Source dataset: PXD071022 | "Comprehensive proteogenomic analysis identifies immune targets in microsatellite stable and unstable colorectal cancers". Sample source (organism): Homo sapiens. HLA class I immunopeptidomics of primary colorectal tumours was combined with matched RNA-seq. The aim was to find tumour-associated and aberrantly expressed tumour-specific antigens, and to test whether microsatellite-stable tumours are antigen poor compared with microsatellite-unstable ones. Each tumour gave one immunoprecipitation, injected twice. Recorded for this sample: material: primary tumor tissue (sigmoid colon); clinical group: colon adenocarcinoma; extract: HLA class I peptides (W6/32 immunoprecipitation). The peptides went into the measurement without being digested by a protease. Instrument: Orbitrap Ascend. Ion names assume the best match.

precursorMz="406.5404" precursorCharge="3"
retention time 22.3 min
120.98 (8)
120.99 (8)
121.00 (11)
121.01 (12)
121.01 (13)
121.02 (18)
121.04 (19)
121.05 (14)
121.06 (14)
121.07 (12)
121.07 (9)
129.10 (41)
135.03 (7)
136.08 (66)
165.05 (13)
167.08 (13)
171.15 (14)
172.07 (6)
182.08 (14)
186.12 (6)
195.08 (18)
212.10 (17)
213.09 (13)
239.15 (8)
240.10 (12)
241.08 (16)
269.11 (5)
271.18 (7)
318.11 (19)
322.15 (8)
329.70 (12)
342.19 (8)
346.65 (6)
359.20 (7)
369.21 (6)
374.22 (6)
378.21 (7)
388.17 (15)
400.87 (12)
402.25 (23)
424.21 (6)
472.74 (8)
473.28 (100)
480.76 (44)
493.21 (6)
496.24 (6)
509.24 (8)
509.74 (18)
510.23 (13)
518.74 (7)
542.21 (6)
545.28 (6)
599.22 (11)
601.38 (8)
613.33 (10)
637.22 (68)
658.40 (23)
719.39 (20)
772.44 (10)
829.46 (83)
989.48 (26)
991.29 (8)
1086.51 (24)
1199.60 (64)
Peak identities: 402.25 = y3, 473.28 = y4, 601.38 = y5, 658.40 = y6, 329.70 = y6^2, 772.44 = y7, 829.46 = y8, 480.76 = y9^2, 545.28 = y10^2, 1086.51 = b10, 271.18 = y2-NH3, 378.21 = y7-NH3^2, 240.10 = b2-H2O, 241.08 = b2-NH3, 542.21 = b5-H2O, 599.22 = b6-H2O, 318.11 = internal-EMG, 342.19 = internal-ANR
Call: QEMGNGKANRL
Posterior probability: 99%
Mods: none
Chemical formula: C48H84N18O17S
Monoisotopic mass: 1216.5983 Da
Share of listed intensity explained: 37%
Backbone bonds with an ion: 9 of 10
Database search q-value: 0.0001
Source protein: Stromal membrane-associated protein 2 (SMAP2, Q8WU79)
Location: 82-92
Taxon: Homo sapiens
Observed mass: 1216.599 Da
Order taken from the database: N9-R10